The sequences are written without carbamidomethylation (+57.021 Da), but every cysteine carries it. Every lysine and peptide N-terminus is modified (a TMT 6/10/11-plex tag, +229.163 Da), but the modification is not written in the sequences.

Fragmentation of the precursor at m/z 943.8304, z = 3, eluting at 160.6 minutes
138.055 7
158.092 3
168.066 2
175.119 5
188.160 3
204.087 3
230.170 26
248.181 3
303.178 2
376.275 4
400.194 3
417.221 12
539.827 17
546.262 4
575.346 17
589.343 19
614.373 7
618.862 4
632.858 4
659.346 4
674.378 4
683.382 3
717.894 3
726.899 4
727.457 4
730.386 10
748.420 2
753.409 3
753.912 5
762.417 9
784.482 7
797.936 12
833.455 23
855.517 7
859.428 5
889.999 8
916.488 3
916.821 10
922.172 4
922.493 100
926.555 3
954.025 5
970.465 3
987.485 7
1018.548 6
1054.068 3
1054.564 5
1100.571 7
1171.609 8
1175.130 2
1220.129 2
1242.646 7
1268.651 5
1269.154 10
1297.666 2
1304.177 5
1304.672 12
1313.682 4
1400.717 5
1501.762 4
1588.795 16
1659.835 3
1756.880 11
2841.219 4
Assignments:
158.092	y1-NH3+
175.119	y1+
230.170	whole tag
303.178	y3+
400.194	y4-NH3+
417.221	y4+
546.262	y5+
614.373	b4+
659.346	y6+
727.457	b5+
730.386	y7+
784.482	b6+
855.517	b7+
859.428	y8+
922.493	parent-CH4SO+++
926.555	b8+
970.465	y9-NH3+
987.485	y9+
1100.571	y10+
1171.609	y11+
1242.646	y12+
1313.682	y13+
1400.717	y14+
1501.762	y15+
1588.795	y16+
1659.835	y17+
1756.880	y18+
Candidate: PSSLLGAAM(ox)PASTSAAALQEALENAGR [probable]
PTMs: oxidation on M9
Elemental formula: C116[13C]4H202N33[15N]O42S
Monoisotopic mass: 2828.4541 Da
Intensity explained: 53%
Cleavages seen: 22 of 26
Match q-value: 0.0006
Protein match: Nuclear pore complex protein Nup155 (NUP155, O75694)
Protein positions: 2-28
Taxon: Homo sapiens
Observed mass: 2828.469 Da
Order taken from the database: P1-L4, A25-G26

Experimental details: Sample origin: Homo sapiens. Cleaved with trypsin. The instrument was Q Exactive, and the fragmentation method was HCD.